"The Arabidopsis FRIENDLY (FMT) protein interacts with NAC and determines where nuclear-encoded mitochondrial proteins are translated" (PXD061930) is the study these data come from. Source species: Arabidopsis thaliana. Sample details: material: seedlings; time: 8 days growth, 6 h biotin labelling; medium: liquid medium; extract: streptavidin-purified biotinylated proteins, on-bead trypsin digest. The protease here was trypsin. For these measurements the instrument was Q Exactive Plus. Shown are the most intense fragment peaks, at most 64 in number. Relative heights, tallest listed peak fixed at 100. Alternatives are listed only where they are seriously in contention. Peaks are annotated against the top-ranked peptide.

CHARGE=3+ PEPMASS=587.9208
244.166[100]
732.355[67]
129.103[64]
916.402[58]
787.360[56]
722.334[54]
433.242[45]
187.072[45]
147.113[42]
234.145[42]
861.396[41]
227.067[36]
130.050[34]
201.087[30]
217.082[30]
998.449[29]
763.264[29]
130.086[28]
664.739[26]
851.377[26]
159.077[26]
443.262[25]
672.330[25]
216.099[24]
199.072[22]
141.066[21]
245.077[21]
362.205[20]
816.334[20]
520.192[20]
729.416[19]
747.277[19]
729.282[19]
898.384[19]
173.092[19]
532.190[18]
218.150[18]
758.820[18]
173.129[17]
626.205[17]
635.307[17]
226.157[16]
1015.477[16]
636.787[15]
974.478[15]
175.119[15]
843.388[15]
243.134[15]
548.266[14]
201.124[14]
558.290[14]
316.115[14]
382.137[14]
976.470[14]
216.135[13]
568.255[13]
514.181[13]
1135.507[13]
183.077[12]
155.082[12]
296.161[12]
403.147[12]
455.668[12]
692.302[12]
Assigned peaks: 129.103 = y1-H2O, 130.086 = y1-NH3, 147.113 = y1, 159.077 = a2, 187.072 = b2, 226.157 = y2-H2O, 244.166 = y2, 316.115 = b3, 403.147 = b4, 443.262 = y4, 514.181 = b5-H2O, 532.190 = b5, 558.290 = y5, 672.330 = y6, 747.277 = b7, 787.360 = y7, 898.384 = y8-H2O, 916.402 = y8, 998.449 = y9-NH3, 1015.477 = y9
Shortlist:
- ADESESQVEN(deam)NDAQPK: probable, 95%
- ADESESQVENN(deam)DAQPK: outside chance, 5%
Monoisotopic mass: 1760.7337 Da | Mass error: +3.9 ppm | Explained intensity: 39% | Bond coverage: 12 of 15 | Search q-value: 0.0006 | Observed mass: 1760.741 Da